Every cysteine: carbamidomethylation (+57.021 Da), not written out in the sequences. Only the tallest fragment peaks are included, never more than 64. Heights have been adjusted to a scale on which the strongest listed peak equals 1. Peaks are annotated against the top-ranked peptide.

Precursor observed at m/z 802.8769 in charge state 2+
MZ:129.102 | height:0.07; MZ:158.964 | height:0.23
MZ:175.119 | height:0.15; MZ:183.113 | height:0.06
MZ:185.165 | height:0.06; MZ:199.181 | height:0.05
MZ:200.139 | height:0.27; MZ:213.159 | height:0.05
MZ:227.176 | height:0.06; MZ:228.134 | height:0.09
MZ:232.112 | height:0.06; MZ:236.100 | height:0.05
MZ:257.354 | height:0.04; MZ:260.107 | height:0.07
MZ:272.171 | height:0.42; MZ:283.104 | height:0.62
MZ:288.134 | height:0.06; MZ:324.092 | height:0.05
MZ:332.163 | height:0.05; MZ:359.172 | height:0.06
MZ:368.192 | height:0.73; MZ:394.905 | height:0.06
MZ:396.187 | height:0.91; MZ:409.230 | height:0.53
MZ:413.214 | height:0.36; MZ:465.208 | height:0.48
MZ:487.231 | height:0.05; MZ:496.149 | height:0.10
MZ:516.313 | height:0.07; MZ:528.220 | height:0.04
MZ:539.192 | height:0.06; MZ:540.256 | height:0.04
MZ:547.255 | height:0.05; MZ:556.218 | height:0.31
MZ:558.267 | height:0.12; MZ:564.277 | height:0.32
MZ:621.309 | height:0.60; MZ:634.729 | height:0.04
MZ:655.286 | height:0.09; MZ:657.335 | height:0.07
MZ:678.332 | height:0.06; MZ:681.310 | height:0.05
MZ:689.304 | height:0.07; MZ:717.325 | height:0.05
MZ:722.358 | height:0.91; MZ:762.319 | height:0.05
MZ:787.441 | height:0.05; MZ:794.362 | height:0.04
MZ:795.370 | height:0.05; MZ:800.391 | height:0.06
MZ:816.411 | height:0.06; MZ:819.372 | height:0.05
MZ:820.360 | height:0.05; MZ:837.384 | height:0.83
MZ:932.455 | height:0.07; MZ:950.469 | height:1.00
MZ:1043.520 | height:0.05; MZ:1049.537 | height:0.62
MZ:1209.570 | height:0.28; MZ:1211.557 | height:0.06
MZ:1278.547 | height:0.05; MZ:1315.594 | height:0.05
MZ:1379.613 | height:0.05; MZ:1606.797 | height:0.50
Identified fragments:
mz,ion
175.119,y1+ +R
272.171,y2+ +P
409.230,y3+ +H
621.309,y5+ +PD
722.358,y6+ +T
837.384,y7+ +D
950.469,y8+ +I
1049.537,y9+ +V
1209.570,y10+ +C
283.104,b3+ +[Gln->pyro-Glu]-QGN
396.187,b4+ +L
556.218,b5+ +C
655.286,b6+ +V
819.372,y7-H2O+
820.360,y7-NH3+
932.455,y8-H2O+
539.192,b5-NH3+
368.192,a4+
528.220,a5+
794.362,precursor-NH3++
185.165,int(VI-CO)
200.139,int(NL-CO)
213.159,int(VI)
228.134,int(NL)
232.112,int(CV-CO)
260.107,int(CV)
487.231,int(NLCV)
Best hit: [Gln->pyro-Glu]-QGNLCVIDTPDHPR [99%]
Precursor mass error: -1.3 ppm
Intensity explained: 70%
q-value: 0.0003
From protein: Uncharacterized protein (NVIE_005870, A0A060HDJ7)
Protein positions: 63-76
Precursor neutral mass: 1603.739 Da

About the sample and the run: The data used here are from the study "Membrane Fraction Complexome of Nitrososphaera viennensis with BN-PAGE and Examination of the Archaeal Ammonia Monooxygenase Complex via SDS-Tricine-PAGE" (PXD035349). The origin of the sample is Nitrososphaera viennensis EN76. Conditions of this sample: strain: EN76; material: membrane fraction; medium: freshwater medium with ammonium chloride and pyruvate; setting: continuous bioreactor culture; extract: n-dodecyl-beta-D-maltoside solubilised membrane proteins, gel bands. Proteolysis: trypsin. The instrument used was Q Exactive HF. These are deconvoluted peaks, so an ion of higher charge, the precursor included, can appear at its 1+ m/z.